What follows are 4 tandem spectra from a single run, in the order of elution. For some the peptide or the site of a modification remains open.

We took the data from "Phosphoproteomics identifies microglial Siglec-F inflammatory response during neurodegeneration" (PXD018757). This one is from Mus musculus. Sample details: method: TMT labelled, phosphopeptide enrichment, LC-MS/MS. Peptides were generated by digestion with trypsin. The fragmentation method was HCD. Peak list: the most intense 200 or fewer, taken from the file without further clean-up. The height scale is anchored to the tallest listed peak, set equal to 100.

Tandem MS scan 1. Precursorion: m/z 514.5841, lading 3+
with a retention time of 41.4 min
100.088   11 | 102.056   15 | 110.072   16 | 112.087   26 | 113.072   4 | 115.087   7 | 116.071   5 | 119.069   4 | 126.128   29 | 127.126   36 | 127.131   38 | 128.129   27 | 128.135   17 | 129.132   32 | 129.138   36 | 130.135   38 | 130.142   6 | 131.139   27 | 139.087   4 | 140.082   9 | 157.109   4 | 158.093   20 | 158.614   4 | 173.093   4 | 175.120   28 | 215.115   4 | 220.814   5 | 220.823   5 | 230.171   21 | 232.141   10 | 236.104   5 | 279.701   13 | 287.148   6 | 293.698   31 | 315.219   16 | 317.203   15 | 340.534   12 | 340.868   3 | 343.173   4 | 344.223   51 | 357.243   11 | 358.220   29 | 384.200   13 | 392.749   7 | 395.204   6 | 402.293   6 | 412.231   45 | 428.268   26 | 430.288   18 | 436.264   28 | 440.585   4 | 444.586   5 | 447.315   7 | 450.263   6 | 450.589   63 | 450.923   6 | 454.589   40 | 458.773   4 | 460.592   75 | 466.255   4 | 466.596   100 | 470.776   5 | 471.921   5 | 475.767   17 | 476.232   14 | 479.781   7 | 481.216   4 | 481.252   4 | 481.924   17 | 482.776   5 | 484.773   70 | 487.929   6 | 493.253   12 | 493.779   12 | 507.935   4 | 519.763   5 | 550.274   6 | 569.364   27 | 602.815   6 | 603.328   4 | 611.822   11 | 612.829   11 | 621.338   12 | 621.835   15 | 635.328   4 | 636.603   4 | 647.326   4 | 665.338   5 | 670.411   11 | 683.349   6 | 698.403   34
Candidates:
- (tmt)-SLREPSS(ph)PM(ox)GR, probability 0.98
Precursor mass error: +2.1 ppm
Residues the ladder does not order: P5-S6, P8-M9
Annotated peaks: 102.056 [imm E]; 112.087 [imm R-NH3]; 126.128 [reporter]; 127.126 [reporter]; 127.131 [reporter]; 128.129 [reporter]; 128.135 [reporter]; 129.132 [reporter]; 129.138 [reporter]; 130.135 [reporter]; 130.142 [reporter]; 131.139 [reporter]; 157.109 [y(1)-H2O+]; 158.093 [y(1)-NH3+]; 175.120 [y(1)+]; 215.115 [y(2)-NH3+]; 230.171 [intact tag]; 232.141 [y(2)+]; 293.698 [b(3)++]; 317.203 [b(1)+]; 358.220 [b(4)++]; 402.293 [a(2)+]; 412.231 [y(4)-CH4SO+]; 430.288 [b(2)+]; 450.263 [b(6)++]; 476.232 [y(4)+]; 481.924 [precursor-H3PO4+++]; 484.773 [b(7)-H3PO4++]; 493.253 [precursor-CH4SO+++]; 569.364 [b(3)-NH3+]; 635.328 [b(10)-H3PO4++]; 698.403 [b(4)-NH3+]

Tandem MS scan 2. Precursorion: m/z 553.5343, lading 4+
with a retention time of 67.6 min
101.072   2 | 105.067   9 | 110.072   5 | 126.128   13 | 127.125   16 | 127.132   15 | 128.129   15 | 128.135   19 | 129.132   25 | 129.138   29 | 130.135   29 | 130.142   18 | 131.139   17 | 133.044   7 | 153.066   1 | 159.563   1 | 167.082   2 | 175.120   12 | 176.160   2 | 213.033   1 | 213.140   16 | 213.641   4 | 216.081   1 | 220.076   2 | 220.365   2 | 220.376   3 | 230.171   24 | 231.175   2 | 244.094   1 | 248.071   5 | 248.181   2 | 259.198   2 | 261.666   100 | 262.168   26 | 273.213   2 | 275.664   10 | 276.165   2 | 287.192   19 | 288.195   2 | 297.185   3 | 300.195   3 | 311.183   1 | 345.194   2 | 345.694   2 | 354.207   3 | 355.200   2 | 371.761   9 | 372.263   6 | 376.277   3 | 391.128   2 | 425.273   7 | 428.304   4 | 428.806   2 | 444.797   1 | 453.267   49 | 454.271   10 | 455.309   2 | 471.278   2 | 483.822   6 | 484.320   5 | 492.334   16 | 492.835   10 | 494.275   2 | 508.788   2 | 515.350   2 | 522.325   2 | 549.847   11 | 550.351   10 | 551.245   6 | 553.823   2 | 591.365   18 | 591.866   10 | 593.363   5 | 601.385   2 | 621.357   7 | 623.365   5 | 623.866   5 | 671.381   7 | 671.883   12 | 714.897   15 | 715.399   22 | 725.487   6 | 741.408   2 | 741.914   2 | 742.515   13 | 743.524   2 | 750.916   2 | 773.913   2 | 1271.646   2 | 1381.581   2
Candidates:
- (tmt)-GPS(ph)PASC(cam)M(ox)DQLPIK(tmt)R, probability 0.99
Precursor mass error: +3.9 ppm
Residues the ladder does not order: P2-S3, P4-C7, P12-K14
Annotated peaks: 101.072 [imm Q]; 126.128 [reporter]; 127.125 [reporter]; 127.132 [reporter]; 128.129 [reporter]; 128.135 [reporter]; 129.132 [reporter]; 129.138 [reporter]; 130.135 [reporter]; 130.142 [reporter]; 131.139 [reporter]; 133.044 [imm C(cam)]; 175.120 [y(1)+]; 230.171 [intact tag]; 231.175 [intact tag iso1]; 259.198 [a(1)+]; 287.192 [b(1)+]; 288.195 [b(1)+ iso1]; 371.761 [y(4)++]; 372.263 [y(4)++ iso1]; 391.128 [int(M(ox)DQ)]; 428.304 [y(5)++]; 428.806 [y(5)++ iso1]; 453.267 [b(3)-H3PO4+]; 454.271 [b(3)-H3PO4+ iso1]; 483.822 [y(6)-NH3++]; 484.320 [y(6)-NH3++ iso1]; 492.334 [y(6)++]; 492.835 [y(6)++ iso1]; 515.350 [y(2)-NH3+]; 549.847 [y(7)++]; 550.351 [y(7)++ iso1]; 551.245 [b(3)+]; 591.365 [y(8)-CH4SO++]; 591.866 [y(8)-CH4SO++ iso1]; 621.357 [b(5)-H3PO4+]; 623.365 [y(8)++]; 623.866 [y(8)++ iso1]; 725.487 [y(4)-NH3+]; 742.515 [y(4)+]; 743.524 [y(4)+ iso1]

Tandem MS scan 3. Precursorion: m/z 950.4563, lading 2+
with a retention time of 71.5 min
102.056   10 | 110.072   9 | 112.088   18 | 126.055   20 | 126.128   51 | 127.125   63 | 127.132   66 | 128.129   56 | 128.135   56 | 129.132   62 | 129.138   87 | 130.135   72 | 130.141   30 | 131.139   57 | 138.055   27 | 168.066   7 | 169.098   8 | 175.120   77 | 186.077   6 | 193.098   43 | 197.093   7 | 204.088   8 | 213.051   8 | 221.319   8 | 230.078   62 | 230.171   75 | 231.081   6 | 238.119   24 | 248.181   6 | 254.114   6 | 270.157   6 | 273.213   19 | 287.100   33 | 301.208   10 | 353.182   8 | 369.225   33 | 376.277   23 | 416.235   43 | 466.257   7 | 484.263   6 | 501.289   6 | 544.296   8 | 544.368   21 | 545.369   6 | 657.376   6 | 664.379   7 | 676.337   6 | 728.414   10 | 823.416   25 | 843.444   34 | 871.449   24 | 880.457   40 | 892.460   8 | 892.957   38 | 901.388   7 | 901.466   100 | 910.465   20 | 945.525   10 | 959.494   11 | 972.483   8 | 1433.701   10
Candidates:
- (tmt)-ADQLADESLES(ph)TRR, probability 0.60
- (tmt)-ADQLADESLEST(ph)RR, probability 0.30
- (tmt)-ADQLADES(ph)LESTRR, probability 0.05
Annotated peaks for the leading candidate: 102.056 [imm E]; 112.088 [imm R-NH3]; 126.128 [reporter]; 127.125 [reporter]; 127.132 [reporter]; 128.129 [reporter]; 128.135 [reporter]; 129.132 [reporter]; 129.138 [reporter]; 130.135 [reporter]; 130.141 [reporter]; 131.139 [reporter]; 175.120 [y(1)+]; 230.171 [intact tag]; 273.213 [a(1)+]; 301.208 [b(1)+]; 416.235 [b(2)+]; 501.289 [y(4)-H3PO4+]; 544.296 [b(3)+]; 657.376 [b(4)+]; 728.414 [b(5)+]; 843.444 [b(6)+]; 901.466 [precursor-H3PO4++]; 959.494 [y(8)-H3PO4+]; 972.483 [b(7)+]

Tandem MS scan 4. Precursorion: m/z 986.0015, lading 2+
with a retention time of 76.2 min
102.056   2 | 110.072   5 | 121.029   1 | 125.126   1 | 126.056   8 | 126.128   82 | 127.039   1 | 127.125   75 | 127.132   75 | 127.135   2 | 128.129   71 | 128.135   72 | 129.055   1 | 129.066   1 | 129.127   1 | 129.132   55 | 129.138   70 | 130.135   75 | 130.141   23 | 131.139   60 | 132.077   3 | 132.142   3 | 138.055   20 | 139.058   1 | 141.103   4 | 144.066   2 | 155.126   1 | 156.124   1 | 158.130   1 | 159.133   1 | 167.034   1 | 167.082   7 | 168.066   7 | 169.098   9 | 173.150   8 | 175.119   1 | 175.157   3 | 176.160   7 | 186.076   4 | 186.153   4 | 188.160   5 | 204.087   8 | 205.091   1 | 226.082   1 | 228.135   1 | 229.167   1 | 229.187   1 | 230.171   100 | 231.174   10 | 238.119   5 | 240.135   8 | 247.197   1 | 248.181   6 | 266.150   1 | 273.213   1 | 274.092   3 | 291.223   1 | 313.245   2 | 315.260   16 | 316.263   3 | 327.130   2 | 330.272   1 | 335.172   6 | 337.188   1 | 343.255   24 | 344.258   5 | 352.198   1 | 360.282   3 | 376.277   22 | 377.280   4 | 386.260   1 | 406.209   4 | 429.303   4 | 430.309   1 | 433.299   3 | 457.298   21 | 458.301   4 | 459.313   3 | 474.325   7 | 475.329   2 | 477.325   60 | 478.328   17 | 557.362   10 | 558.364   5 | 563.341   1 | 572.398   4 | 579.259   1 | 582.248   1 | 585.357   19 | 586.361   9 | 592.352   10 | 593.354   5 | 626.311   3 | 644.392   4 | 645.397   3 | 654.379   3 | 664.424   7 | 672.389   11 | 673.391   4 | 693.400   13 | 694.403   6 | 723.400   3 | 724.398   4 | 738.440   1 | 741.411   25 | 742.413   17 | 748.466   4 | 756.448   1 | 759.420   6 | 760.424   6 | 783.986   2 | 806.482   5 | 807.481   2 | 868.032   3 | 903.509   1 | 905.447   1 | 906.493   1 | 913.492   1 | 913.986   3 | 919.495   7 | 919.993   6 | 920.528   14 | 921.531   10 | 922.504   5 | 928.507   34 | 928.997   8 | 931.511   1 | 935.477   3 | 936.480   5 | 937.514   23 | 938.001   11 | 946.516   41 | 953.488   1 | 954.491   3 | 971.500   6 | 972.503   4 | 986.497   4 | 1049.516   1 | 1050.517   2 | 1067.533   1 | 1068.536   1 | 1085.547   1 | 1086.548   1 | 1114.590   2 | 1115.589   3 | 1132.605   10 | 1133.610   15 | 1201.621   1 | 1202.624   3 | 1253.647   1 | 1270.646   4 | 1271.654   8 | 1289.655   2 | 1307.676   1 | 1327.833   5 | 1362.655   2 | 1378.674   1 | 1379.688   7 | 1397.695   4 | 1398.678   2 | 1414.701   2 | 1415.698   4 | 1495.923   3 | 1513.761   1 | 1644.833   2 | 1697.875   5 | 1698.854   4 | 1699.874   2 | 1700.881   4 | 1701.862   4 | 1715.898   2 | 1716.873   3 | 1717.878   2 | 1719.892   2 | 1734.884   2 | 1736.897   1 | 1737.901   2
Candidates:
- (tmt)-LNQSS(ph)PDNLTDTK(tmt), probability 0.98
Precursor mass error: +6.1 ppm
Residues the ladder does not order: P6-D7
Annotated peaks: 126.128 [reporter]; 127.125 [reporter]; 127.132 [reporter]; 127.135 [reporter]; 128.129 [reporter]; 128.135 [reporter]; 129.127 [reporter]; 129.132 [reporter]; 129.138 [reporter]; 130.135 [reporter]; 130.141 [reporter]; 131.139 [reporter]; 132.142 [reporter iso1]; 230.171 [intact tag]; 231.174 [intact tag iso1]; 315.260 [a(1)+]; 316.263 [a(1)+ iso1]; 327.130 [int(PDN)]; 343.255 [b(1)+]; 344.258 [b(1)+ iso1]; 376.277 [y(1)+]; 377.280 [y(1)+ iso1]; 429.303 [a(2)+]; 430.309 [a(2)+ iso1]; 457.298 [b(2)+]; 458.301 [b(2)+ iso1]; 459.313 [y(2)-H2O+]; 477.325 [y(2)+]; 478.328 [y(2)+ iso1]; 557.362 [a(3)+]; 558.364 [a(3)+ iso1]; 585.357 [b(3)+]; 586.361 [b(3)+ iso1]; 592.352 [y(3)+]; 593.354 [y(3)+ iso1]; 644.392 [a(4)+]; 645.397 [a(4)+ iso1]; 654.379 [b(4)-H2O+]; 672.389 [b(4)+]; 673.391 [b(4)+ iso1]; 693.400 [y(4)+]; 694.403 [y(4)+ iso1]; 741.411 [b(5)-H3PO4+]; 742.413 [b(5)-H3PO4+ iso1]; 806.482 [y(5)+]; 807.481 [y(5)+ iso1]; 903.509 [y(6)-NH3+]; 920.528 [y(6)+]; 921.531 [y(6)+ iso1]; 953.488 [b(7)-H3PO4+]; 1067.533 [b(8)-H3PO4+]; 1068.536 [b(8)-H3PO4+ iso1]; 1114.590 [y(8)-H2O+]; 1115.589 [y(8)-NH3+]; 1132.605 [y(8)+]; 1133.610 [y(8)+ iso1]; 1201.621 [y(9)-H3PO4+]